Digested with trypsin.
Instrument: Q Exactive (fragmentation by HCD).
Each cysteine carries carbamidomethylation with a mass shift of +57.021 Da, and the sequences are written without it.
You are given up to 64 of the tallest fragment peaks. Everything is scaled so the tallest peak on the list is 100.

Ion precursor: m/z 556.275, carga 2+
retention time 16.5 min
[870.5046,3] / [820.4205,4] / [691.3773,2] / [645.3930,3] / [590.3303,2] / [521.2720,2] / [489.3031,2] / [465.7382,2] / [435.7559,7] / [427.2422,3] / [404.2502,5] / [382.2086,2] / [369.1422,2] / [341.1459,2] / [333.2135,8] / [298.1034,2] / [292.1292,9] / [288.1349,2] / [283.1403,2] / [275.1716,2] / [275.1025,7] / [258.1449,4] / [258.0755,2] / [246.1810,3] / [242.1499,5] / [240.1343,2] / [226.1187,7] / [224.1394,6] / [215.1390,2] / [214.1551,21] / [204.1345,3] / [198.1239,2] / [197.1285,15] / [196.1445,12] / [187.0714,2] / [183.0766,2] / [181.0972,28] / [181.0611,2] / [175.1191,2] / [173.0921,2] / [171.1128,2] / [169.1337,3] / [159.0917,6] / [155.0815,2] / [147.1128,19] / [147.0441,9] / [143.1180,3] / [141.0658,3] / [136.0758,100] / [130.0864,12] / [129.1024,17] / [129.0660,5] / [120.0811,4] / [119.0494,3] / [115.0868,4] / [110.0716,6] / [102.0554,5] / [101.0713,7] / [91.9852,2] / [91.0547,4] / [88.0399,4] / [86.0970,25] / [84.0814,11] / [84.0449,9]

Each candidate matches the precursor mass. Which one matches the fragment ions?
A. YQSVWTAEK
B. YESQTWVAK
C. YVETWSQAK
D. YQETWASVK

The answer is YQETWASVK, option D.

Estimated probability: 99%
Assigned peaks: {"y1": 147.1128, "y2": 246.1810, "y3": 333.2135, "y4": 404.2502, "y5": 590.3303, "y6": 691.3773, "y7": 820.4205, "b2": 292.1292, "y1-H2O": 129.1024, "y1-NH3": 130.0864, "y8-H2O^2": 465.7382, "b2-NH3": 275.1025, "int(ASV-H2O)": 240.1343, "int(ASV)": 258.1449, "immonium E-H2O": 84.0449, "immonium K-NH3": 84.0814, "immonium Q": 101.0713, "immonium E": 102.0554, "immonium Y": 136.0758, "immonium W": 159.0917}